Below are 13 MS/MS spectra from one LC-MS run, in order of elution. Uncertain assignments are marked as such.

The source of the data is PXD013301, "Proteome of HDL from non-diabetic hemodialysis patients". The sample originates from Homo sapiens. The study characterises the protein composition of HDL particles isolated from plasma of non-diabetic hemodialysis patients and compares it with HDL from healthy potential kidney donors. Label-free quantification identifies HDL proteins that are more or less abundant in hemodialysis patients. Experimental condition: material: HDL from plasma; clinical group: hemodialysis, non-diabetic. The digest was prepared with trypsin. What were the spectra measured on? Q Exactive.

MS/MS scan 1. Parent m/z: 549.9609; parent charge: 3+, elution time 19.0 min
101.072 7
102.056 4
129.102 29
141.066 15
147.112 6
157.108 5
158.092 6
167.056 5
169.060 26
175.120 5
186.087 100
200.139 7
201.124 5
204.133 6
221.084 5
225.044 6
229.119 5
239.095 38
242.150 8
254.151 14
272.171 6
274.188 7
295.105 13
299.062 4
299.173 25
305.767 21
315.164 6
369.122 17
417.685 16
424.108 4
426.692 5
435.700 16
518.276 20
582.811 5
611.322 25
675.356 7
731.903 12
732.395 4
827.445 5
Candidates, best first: {"ANLQSVPH(+57.02)ASASRPR": 0.35}
Explained peaks:
ion	m/z
imm Q	101.072
y1-H2O	157.108
a2	158.092
b2-NH3	169.060
y1	175.120
b2	186.087
int LQ	242.150
y2	272.171
b3	299.173
int QSV	315.164
y9^2	518.276
y11^2	611.322
y12^2	675.356
y13^2	731.903

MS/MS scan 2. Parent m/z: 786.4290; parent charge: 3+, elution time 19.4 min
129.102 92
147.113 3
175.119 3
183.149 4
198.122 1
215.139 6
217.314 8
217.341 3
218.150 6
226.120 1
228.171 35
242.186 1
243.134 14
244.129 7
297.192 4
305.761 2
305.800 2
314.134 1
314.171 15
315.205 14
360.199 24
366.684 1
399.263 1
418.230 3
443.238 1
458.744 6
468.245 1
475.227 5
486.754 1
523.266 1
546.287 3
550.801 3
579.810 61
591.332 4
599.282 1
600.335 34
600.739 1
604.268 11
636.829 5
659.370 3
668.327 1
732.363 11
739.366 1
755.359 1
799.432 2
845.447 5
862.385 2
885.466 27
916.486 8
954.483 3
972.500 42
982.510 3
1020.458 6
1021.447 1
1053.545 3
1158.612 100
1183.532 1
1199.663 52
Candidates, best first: no confident match

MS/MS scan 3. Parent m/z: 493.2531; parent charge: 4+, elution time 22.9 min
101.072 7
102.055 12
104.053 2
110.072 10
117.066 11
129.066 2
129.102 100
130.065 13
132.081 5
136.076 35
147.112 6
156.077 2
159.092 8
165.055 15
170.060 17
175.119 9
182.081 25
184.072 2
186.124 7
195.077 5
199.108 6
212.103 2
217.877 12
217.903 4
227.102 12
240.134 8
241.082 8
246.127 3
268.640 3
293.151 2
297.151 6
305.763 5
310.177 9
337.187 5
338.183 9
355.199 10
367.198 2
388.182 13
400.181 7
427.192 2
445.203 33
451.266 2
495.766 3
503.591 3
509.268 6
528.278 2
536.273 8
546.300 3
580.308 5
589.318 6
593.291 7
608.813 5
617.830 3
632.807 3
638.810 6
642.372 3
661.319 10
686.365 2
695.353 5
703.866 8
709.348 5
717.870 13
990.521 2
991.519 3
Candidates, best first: {"(+57.02)-SGKDPNHFRPAGLPEKY": 0.25}
Explained peaks:
ion	m/z
imm E	102.055
imm H	110.072
a1	117.066
imm Y	136.076
y1	182.081
b2-H2O	184.072
y4^2	268.640
y2-NH3	293.151
y2	310.177
int PEK-H2O	337.187
int PEK	355.199
b7-H2O^2	388.182
b4-H2O	427.192
b4	445.203
y13^3	509.268
y4	536.273
y10-H2O^2	580.308
y10^2	589.318
b11^2	632.807
b12^2	661.319
b13-NH3^2	709.348
b13^2	717.870

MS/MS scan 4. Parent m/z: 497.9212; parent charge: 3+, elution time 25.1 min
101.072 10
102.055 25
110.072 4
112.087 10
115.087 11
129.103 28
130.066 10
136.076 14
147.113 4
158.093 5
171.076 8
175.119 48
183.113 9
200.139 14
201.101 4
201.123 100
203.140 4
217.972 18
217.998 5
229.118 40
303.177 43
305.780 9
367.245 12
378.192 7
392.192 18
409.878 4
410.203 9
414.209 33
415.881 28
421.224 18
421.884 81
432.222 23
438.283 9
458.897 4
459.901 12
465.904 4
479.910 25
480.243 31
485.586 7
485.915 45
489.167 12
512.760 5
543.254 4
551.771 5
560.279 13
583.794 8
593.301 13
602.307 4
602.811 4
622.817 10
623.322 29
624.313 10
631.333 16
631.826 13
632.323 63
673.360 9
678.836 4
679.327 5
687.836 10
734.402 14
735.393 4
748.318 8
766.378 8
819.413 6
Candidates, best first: {"VEPLRAELQEGAR with an aluminium ion in place of three protons (+23.958 Da); the site is not settled": 0.90}
Explained peaks:
ion	m/z
imm Q	101.072
imm E	102.055
imm R-NH3	112.087
y1-NH3	158.093
y1	175.119
a2	201.123
b2	229.118
y3	303.177
int PLR	367.245
b7^2	410.203
y4-H2O	414.209
y11^3	421.884
y4	432.222
int PLRA	438.283
y5-NH3	543.254
y5	560.279
y10^2	583.794
y11-H2O^2	623.322
y11^2	632.323
y6	673.360
y12-H2O^2	687.836

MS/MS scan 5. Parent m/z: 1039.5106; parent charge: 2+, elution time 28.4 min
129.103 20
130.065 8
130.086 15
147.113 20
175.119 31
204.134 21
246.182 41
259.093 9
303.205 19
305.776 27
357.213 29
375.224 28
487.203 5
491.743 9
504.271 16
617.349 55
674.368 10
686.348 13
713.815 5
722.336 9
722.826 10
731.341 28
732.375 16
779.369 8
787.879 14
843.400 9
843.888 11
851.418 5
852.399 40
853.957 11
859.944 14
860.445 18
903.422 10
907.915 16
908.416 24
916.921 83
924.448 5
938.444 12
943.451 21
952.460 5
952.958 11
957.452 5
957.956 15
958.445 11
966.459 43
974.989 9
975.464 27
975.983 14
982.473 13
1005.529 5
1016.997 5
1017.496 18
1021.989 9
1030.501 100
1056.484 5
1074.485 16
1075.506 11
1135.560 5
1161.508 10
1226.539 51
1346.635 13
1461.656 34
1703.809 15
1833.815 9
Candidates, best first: {"ETEGLRQEMSK(+57.02)DLEEVK": 0.75}
Explained peaks:
ion	m/z
y1-H2O	129.103
y1-NH3	130.086
y1	147.113
y2	246.182
int EE	259.093
y3-H2O	357.213
y3	375.224
int DLEE	487.203
y4	504.271
y5	617.349
b6	686.348
b12-H2O^2	722.336
b12-NH3^2	722.826
b12^2	731.341
y6	732.375
b13-NH3^2	779.369
b13^2	787.879
b14-H2O^2	843.400
b14-NH3^2	843.888
y14-NH3^2	851.418
b14^2	852.399
y14^2	859.944
y14^2 iso1	860.445
b15-H2O^2	907.915
b15-NH3^2	908.416
b15^2	916.921
y15^2	924.448
b8	943.451
b16-H2O^2	957.452
b16-NH3^2	957.956
b16^2	966.459
y16^2	974.989
p-H2O^2	1030.501
b9-H2O	1056.484
b9	1074.485
y9	1135.560
b10	1161.508
b11	1346.635
b12	1461.656
b14	1703.809

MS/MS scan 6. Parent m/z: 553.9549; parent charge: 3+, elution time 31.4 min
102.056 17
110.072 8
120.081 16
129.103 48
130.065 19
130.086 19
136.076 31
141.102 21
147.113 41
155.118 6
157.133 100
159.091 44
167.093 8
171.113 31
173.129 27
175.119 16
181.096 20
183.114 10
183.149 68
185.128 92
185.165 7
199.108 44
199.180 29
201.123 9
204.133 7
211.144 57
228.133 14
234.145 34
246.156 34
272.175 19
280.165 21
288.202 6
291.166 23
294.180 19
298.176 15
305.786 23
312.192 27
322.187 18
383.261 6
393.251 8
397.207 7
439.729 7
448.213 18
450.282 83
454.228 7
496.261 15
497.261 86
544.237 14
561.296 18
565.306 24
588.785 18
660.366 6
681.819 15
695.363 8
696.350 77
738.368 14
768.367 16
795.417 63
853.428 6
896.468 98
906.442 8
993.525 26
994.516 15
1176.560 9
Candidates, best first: no reliable match

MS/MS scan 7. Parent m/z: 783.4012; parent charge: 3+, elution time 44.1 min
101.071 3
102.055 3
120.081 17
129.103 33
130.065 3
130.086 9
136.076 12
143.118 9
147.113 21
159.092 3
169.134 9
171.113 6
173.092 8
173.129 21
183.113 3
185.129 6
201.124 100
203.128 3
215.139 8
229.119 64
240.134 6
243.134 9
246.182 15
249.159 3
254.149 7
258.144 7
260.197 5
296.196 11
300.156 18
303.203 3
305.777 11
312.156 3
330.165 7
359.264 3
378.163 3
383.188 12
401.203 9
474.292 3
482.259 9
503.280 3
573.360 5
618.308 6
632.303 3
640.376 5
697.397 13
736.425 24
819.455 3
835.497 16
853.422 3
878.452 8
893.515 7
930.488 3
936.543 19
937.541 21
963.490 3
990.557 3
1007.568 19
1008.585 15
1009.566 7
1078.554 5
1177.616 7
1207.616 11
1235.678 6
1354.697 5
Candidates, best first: {"LSLESLTSYFSIESSTK(+57.02)GDVK": 0.30, "LSLESLTSYFSIESSTKGD(+57.02)VK": 0.10}
Localization is not certain.
Explained peaks (top candidate):
ion	m/z
imm E	102.055
imm F	120.081
y1-H2O	129.103
y1-NH3	130.086
imm Y	136.076
y1	147.113
a2	173.129
b2-H2O	183.113
b2	201.124
y2	246.182
b3-H2O	296.196
int SLE-H2O	312.156
int SLE	330.165
y4-NH3	401.203
y15^2	853.422
y8	878.452
y11	1207.616
y12	1354.697

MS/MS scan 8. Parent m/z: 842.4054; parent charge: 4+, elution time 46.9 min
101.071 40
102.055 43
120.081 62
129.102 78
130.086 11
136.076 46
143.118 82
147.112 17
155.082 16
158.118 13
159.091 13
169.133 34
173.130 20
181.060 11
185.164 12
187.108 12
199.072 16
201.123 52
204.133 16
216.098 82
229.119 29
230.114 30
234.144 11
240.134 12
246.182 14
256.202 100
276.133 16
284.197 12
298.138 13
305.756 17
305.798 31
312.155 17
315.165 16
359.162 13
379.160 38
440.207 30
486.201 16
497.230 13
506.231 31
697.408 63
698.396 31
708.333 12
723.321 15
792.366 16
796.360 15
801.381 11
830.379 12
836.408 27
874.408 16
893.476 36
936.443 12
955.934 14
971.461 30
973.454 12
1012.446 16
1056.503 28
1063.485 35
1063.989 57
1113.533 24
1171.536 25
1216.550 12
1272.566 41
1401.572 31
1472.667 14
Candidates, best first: {"QAKEPC(+57.02)VESLVSQYFQTVTDYGKDLM(+15.99)E(+57.02)K": 0.35}
Explained peaks:
ion	m/z
a1	101.071
imm E	102.055
imm F	120.081
y1-H2O	129.102
y1-NH3	130.086
imm Y	136.076
y1	147.112
b4^2	229.119
y2-H2O	315.165
int SQY	379.160
b4-NH3	440.207
int EPC(+57.02)V	486.201
b9-H2O^2	506.231
y5	708.333
y13-NH3^2	792.366
b7-NH3	796.360
b14-H2O^2	801.381
y6	836.408
y14^2	874.408
y15^2	955.934
b9-NH3	1012.446
y8	1056.503
y17^2	1063.485
y17^2 iso1	1063.989
y9	1171.536
y10	1272.566
y12	1472.667

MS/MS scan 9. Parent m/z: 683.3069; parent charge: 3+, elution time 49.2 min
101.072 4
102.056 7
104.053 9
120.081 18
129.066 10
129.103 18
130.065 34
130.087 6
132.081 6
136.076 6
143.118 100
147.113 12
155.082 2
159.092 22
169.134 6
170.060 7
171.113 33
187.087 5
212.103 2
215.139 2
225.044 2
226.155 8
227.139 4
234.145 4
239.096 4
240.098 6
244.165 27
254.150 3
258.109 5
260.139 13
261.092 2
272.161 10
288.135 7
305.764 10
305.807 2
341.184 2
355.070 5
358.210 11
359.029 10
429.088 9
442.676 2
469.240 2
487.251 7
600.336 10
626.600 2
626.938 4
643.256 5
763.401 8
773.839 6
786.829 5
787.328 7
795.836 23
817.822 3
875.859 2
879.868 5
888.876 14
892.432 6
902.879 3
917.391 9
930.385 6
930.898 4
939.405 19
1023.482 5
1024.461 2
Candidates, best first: {"GITWGEETLMEYLENPK and a potassium ion in place of a proton (+37.956 Da), position not fixed by the fragments": 0.90}
Explained peaks:
ion	m/z
imm E	102.056
imm M	104.053
y1-H2O	129.103
y1-NH3	130.087
imm Y	136.076
a2	143.118
y1	147.113
imm W	159.092
b2	171.113
int NP	212.103
int IT	215.139
y2-H2O	226.155
y2-NH3	227.139
y2	244.165
b3-H2O	254.150
int TW-CO	260.139
int ME	261.092
b3	272.161
int TW	288.135
y3-NH3	341.184
y3	358.210
y4-H2O	469.240
y4	487.251
y5	600.336
y6	763.401
y13-H2O^2	786.829
y13-NH3^2	787.328
y13^2	795.836
y14-H2O^2	879.868
y14^2	888.876
y7	892.432
y15-NH3^2	930.898
y15^2	939.405
y8	1023.482
p^2	1024.461

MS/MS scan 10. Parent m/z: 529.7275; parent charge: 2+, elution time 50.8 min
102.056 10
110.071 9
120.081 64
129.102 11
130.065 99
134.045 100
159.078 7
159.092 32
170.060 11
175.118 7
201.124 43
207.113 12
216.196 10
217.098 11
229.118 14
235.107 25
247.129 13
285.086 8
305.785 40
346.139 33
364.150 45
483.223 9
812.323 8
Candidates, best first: {"FSEFWDLD": 0.98}
Calculated mass: 1057.4393 Da; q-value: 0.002; Residues whose order the peaks leave open: F1-S2, F4-D6
Explained peaks:
ion	m/z
imm E	102.056
imm F	120.081
y1	134.045
imm W	159.092
a2	207.113
b2-H2O	217.098
y2-H2O	229.118
b2	235.107
y2	247.129
b3-H2O	346.139
b3	364.150
b6	812.323

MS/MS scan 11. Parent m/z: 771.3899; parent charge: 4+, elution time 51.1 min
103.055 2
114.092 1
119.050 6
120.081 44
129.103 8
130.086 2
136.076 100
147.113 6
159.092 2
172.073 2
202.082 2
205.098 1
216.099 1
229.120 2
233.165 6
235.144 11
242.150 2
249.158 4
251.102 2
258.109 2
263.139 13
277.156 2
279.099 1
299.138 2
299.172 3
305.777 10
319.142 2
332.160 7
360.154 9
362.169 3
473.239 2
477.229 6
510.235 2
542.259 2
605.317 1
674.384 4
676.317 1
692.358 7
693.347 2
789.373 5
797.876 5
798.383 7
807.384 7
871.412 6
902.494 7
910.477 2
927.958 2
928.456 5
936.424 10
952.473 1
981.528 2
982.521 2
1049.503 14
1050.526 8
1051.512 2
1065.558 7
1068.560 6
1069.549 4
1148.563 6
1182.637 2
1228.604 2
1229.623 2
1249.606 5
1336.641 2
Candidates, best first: {"VYLQGLIDC(+57.02)YLFGNSSTVLEDSKSNEK with an M+3 precursor": 0.90}
Calculated mass: 3078.4856 Da; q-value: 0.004; Residues whose order the peaks leave open: V1-Y2, L3-L6, I7-D8, C9-Y10, G13-S15, S24-E26
Explained peaks:
ion	m/z
imm F	120.081
y1-H2O	129.103
y1-NH3	130.086
imm Y	136.076
y1	147.113
int NS	202.082
int FG	205.098
int ID	229.120
a2	235.144
int LQ	242.150
int YL-CO	249.158
b2	263.139
int YL	277.156
int LQG	299.172
y4	477.229
y5	605.317
b6	674.384
y6	692.358
y7-H2O	789.373
y15^2	797.876
y15^2 iso1	798.383
y7	807.384
y16^2	871.412
b8	902.494
y17^2	927.958
y17^2 iso1	928.456
y8	936.424
y9	1049.503
y10	1148.563
y11	1249.606
y12	1336.641

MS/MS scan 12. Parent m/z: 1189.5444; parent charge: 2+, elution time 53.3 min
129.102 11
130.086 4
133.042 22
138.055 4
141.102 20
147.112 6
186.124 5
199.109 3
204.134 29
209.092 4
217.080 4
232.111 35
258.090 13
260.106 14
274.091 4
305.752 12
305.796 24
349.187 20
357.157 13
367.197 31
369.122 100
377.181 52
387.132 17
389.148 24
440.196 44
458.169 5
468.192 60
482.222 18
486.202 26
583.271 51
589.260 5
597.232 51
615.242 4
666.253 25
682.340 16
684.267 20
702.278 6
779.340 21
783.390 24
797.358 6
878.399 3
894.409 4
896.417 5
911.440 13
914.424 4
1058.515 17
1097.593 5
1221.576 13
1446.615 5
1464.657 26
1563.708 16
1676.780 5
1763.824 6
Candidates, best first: {"EPC(+57.02)VESLVS(+27.99)QYFQTVTDYGK": 0.85}
Calculated mass: 2377.0784 Da; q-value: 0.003; Residues whose order the peaks leave open: E1-C3, L7-V8, S9-Q10
Explained peaks:
ion	m/z
y1-H2O	129.102
y1-NH3	130.086
imm C(cam)	133.042
y1	147.112
y2-H2O	186.124
a2	199.109
y2	204.134
b2-H2O	209.092
int ES	217.080
int C(+57.02)V-CO	232.111
int PC(+57.02)	258.090
int C(+57.02)V	260.106
y3-H2O	349.187
int PC(+57.02)V	357.157
y3	367.197
b3-H2O	369.122
int FQT	377.181
b3	387.132
int C(+57.02)VE	389.148
b4-H2O	468.192
y4	482.222
b4	486.202
y5	583.271
b5-H2O	597.232
b5	615.242
y6	682.340
b6-H2O	684.267
b6	702.278
y7	783.390
b7-H2O	797.358
y8-NH3	894.409
b8-H2O	896.417
y8	911.440
b8	914.424
y9	1058.515
y10	1221.576
y12	1464.657
y15	1763.824

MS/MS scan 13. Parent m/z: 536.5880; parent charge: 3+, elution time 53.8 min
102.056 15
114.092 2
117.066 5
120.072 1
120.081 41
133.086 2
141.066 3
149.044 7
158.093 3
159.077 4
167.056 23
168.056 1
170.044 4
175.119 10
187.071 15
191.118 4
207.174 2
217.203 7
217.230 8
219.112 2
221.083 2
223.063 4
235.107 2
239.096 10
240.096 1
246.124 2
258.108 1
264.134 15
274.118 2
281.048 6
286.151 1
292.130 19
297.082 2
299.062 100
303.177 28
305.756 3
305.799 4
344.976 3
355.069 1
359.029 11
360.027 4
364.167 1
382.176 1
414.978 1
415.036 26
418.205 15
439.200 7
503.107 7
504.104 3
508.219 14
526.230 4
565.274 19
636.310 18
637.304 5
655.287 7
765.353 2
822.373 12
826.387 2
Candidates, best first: {"(+57.02)-SFFSFLGEAFDGAR": 0.70}
Explained peaks:
ion	m/z
imm E	102.056
a1	117.066
imm F	120.081
y1-NH3	158.093
int GE-CO	159.077
y1	175.119
int GE	187.071
int AF-CO	191.118
int AF	219.112
int FS	235.107
int GEA-H2O	240.096
int GEA	258.108
a2	264.134
b2-H2O	274.118
y3-NH3	286.151
b2	292.130
y3	303.177
int FFS-H2O	364.167
int FFS	382.176
y4	418.205
b3	439.200
b4-H2O	508.219
b4	526.230
y5	565.274
y6	636.310
b5-H2O	655.287
y7	765.353
y8	822.373